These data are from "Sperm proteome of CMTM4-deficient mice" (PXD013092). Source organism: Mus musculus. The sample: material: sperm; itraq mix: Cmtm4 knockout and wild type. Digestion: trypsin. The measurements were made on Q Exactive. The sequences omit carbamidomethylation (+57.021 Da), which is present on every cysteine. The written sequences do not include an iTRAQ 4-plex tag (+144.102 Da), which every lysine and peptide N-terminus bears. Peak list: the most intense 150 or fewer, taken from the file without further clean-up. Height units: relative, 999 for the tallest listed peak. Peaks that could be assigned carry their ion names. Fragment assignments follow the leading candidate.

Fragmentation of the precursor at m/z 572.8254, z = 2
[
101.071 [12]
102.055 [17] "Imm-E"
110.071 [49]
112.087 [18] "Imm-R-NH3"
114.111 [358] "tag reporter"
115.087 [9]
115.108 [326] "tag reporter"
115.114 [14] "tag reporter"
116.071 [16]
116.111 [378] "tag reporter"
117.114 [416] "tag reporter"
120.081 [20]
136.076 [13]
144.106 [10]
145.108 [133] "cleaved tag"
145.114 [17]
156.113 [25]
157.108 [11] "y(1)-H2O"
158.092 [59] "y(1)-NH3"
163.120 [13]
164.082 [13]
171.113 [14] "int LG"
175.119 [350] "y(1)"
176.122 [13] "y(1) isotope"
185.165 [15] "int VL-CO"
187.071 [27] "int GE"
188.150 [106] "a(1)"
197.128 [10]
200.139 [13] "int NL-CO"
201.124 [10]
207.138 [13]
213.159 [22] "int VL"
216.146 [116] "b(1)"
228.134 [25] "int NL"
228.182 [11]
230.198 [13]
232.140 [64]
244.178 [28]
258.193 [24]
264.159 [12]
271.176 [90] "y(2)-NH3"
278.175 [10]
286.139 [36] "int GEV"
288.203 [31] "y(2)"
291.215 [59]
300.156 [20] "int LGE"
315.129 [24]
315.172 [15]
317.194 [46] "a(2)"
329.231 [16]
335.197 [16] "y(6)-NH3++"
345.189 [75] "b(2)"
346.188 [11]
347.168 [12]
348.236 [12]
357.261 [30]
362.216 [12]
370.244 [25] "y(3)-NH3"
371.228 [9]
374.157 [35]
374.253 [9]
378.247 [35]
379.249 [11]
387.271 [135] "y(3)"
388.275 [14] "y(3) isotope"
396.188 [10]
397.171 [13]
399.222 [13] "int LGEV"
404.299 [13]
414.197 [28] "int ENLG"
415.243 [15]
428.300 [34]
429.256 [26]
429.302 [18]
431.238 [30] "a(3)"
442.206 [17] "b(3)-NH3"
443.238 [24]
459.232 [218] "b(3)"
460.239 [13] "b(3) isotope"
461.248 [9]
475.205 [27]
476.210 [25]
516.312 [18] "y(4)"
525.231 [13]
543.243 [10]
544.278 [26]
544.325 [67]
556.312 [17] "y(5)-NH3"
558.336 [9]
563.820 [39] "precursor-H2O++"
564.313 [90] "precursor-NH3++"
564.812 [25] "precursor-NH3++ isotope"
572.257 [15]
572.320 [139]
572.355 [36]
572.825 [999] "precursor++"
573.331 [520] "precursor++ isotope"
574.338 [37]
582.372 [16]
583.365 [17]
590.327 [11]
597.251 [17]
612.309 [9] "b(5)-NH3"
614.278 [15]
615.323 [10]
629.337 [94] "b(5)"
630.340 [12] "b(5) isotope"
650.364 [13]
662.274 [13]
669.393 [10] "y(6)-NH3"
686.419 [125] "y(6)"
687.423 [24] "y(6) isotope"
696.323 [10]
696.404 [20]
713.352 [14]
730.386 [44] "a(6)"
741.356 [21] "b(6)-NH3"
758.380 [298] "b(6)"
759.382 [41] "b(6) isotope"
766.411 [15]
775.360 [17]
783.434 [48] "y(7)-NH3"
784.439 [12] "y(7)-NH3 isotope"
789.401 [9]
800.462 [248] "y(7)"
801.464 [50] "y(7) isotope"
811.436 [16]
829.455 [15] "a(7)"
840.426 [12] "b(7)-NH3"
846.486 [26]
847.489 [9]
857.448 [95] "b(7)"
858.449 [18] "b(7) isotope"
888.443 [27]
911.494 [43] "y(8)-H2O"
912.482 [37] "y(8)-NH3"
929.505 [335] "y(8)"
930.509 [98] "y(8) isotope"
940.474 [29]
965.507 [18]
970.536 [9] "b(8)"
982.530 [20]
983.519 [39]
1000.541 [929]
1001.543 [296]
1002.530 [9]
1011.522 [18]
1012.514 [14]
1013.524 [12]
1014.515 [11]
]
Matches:
- AENLGEVLR (prob. 99%)
Modified residues: only the fixed ones; Precursor mass error: -0.6 ppm; Matched intensity: 70%; Bonds covered: 7 of 8; Source protein: Transmembrane 9 superfamily member 4 (Tm9sf4, Q8BH24); Location: 73-81; Taxon: Mus musculus; Order not shown by the fragments: L4-G5